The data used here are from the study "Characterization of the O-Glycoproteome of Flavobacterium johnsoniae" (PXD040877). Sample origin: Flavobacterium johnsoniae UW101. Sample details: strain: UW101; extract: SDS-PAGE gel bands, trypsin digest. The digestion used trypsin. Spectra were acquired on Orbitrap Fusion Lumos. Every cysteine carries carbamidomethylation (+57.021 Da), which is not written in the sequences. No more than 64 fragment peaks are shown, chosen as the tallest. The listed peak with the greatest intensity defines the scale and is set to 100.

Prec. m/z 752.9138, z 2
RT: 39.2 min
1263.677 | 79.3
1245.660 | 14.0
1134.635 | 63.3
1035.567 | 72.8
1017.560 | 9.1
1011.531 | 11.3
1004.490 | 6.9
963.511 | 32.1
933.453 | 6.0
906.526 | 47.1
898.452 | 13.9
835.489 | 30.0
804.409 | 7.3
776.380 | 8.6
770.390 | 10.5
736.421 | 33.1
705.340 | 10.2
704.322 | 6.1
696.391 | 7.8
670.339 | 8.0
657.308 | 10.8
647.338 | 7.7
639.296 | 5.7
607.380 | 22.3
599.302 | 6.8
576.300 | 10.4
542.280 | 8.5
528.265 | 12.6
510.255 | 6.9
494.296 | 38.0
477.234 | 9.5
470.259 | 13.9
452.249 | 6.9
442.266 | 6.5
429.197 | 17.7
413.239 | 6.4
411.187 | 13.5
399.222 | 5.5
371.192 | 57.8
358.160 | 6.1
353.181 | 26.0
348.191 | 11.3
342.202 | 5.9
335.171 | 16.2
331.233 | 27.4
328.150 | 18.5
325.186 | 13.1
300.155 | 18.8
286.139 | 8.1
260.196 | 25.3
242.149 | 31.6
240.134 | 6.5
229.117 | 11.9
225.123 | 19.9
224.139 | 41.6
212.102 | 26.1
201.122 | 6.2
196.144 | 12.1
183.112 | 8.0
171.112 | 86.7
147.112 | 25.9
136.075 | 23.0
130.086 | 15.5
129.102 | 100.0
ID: [Acetyl]-AKEVEAVELYALK (confidence 0.90)
Modifications: acetylation on the N-terminus; Elemental formula: C69H113N15O22; Precursor error: -3.6 ppm; Cleavages seen: 12 of 12; Source protein: Multifunctional fusion protein (secDF, A5FHP4); Taxon: Flavobacterium johnsoniae; Neutral mass: 1503.813 Da
Explained peaks: 129.10 y1-H2O, 130.09 y1-NH3, 136.08 imm. Y, 147.11 y1, 171.11 internal AV, 201.12 internal EV-CO, 224.14 b2-H2O, 225.12 b2-NH3, 229.12 internal EV, 242.15 b2, 260.20 y2, 300.16 internal VEA, 331.23 y3, 342.20 internal VEL, 348.19 internal LYA, 353.18 b3-H2O, 358.16 internal EVE, 371.19 b3, 399.22 internal VEAV, 413.24 internal AVEL, 429.20 internal EVEA, 442.27 a4, 452.25 b4-H2O, 470.26 b4, 477.23 internal ELYA, 494.30 y4, 599.30 b5, 607.38 y5, 670.34 b6, 696.39 y12++, 736.42 y6, 835.49 y7, 898.45 b8, 906.53 y8, 1011.53 b9, 1017.56 y9-H2O, 1035.57 y9, 1134.64 y10, 1263.68 y11